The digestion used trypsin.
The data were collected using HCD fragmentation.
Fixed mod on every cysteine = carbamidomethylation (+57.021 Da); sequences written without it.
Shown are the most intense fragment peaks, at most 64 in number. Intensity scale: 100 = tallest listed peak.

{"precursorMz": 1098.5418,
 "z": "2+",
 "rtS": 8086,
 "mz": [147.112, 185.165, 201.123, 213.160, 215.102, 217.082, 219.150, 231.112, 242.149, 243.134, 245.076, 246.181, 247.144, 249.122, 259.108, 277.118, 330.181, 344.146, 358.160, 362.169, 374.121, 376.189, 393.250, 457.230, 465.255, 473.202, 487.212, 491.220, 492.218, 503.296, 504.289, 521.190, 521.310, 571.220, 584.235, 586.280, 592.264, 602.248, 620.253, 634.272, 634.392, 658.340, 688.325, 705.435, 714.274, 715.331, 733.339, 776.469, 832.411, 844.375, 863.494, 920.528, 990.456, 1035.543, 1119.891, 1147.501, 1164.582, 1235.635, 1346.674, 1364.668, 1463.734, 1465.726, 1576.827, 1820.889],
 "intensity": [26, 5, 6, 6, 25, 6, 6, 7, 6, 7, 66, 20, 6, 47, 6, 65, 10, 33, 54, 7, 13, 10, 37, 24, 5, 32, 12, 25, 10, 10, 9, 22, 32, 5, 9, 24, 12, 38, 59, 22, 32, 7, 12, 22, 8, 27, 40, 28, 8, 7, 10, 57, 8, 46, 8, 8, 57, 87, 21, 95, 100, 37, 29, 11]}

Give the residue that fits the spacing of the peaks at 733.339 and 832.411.
The peaks are 99.072 apart, matching valine (V) with residue mass 99.068.

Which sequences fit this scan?
EFVDEIVEAEDGSAALQFVK (prob. 0.99)

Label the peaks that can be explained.
147.112 y1, 246.181 y2, 393.250 y3, 521.310 y4, 634.392 y5, 705.435 y6, 776.469 y7, 863.494 y8, 920.528 y9, 1035.543 y10, 1164.582 y11, 1235.635 y12, 1364.668 y13, 1463.734 y14, 1576.827 y15, 1820.889 y17, 277.118 b2, 376.189 b3, 491.220 b4, 620.253 b5, 733.339 b6, 832.411 b7, 503.296 y4-H2O, 504.289 y4-NH3, 1346.674 y13-H2O, 259.108 b2-H2O, 473.202 b4-H2O, 602.248 b5-H2O, 715.331 b6-H2O, 249.122 a2, 592.264 a5, 185.165 internal-IV-CO, 213.160 internal-IV, 215.102 internal-VD, 217.082 internal-DE-CO, 219.150 internal-FV-CO, 242.149 internal-LQ, 243.134 internal-EI, 245.076 internal-DE, 247.144 internal-FV, 344.146 internal-VDE, 358.160 internal-DEI, 362.169 internal-FVD, 457.230 internal-VDEI